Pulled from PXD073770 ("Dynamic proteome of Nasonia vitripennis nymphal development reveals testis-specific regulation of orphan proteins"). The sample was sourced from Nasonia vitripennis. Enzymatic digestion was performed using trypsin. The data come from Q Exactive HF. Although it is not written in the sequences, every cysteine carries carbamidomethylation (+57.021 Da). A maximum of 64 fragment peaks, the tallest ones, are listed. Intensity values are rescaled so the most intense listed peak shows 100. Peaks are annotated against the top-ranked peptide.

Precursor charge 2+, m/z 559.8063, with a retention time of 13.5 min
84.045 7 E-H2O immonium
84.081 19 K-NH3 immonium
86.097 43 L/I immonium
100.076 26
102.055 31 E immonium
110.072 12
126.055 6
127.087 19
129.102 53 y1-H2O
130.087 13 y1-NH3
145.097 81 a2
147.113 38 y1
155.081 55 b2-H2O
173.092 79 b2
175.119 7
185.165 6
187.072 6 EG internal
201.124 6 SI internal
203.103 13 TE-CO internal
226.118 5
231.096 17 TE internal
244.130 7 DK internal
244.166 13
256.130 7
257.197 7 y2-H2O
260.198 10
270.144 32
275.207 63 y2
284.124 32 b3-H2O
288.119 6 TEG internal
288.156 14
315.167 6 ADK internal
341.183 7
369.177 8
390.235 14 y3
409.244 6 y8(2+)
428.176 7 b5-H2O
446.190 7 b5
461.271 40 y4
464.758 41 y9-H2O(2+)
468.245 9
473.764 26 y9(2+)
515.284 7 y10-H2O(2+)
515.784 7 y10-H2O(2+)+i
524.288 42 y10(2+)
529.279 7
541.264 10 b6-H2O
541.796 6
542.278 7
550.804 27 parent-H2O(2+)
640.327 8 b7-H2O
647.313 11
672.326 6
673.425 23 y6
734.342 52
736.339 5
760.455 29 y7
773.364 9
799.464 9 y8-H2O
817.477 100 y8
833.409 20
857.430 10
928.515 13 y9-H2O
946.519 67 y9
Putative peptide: ATEGSIVADKK
ID confidence: very high, 99%
Modified residues: none
Molecular formula: C47H83N13O18
Calculated mass: 1117.5979 Da
Precursor error: +0.1 ppm
Matched intensity: 77%
Cleavages seen: 9 of 10
Source protein: Proteasome subunit beta (100121398, A0A7M7G7V8)
Residues whose order the peaks leave open: I6-V7